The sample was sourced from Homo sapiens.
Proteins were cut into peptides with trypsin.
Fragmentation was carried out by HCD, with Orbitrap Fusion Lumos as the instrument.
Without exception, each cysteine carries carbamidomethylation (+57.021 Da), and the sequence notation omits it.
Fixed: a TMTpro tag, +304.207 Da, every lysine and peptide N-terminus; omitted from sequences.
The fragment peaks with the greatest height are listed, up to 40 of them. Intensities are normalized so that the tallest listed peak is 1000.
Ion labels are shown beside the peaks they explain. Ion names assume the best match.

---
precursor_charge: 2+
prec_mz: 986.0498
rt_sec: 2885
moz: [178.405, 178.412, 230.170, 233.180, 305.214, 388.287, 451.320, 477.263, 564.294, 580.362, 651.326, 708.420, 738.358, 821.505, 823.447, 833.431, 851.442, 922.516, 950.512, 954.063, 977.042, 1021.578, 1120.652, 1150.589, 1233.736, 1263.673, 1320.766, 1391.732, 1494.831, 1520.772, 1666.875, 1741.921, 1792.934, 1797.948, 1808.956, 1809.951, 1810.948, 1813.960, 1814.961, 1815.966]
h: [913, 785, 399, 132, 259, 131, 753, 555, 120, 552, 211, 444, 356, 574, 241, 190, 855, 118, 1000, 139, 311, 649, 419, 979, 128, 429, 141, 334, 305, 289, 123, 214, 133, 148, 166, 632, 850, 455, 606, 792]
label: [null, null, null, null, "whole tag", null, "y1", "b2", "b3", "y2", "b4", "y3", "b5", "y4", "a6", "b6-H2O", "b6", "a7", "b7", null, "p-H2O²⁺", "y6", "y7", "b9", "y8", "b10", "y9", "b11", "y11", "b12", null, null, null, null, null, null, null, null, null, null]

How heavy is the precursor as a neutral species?
1970.085 Da, obtained as 2 × (m/z − 1.00728).

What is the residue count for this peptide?
The peptide has 13 residues.

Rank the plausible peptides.
GDSSSLVAELQEK
Confidence in the match: confident, 99%

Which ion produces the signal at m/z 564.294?
m/z 564.294, ion b3, the first 3 residues (GDS), charge 1+.

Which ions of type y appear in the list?
y1, y2, y3, y4, y6, y7, y8, y9 and y11.